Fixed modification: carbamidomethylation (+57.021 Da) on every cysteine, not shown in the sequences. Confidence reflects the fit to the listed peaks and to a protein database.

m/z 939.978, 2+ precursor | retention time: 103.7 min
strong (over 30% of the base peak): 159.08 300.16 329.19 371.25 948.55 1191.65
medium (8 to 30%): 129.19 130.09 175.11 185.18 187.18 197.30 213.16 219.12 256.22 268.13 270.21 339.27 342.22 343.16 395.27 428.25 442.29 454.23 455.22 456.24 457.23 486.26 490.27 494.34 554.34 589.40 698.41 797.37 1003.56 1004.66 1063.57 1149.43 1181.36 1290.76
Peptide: ADIAAFVGADPDELVFTK, very high, 99%
Mods: none
Chemical formula: C86H131N19O28
Calculated monoisotopic mass: 1877.9411 Da
Share of listed intensity explained: 49%
Cleavages seen: 10 of 17
Observed mass: 1877.941 Da
Peak labels:
395.27: y3
494.34: y4
948.55: y8
1063.57: y9
1191.65: y11
1290.76: y12
187.18: b2
300.16: b3
371.25: b4
442.29: b5
129.19: y1-H2O
159.08: a2
343.16: a4
589.40: b6 or y5-H2O

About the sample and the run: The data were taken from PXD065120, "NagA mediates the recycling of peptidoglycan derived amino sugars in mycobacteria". Sample: Mycolicibacterium smegmatis. Sample conditions: material: whole cells; medium: Middlebrook 7H9; time: mid-exponential phase (OD600 0.8); genotype: wild type. The proteins were cleaved with trypsin. What were the spectra measured on? Orbitrap Fusion. Fragment tolerance: 0.5 m/z.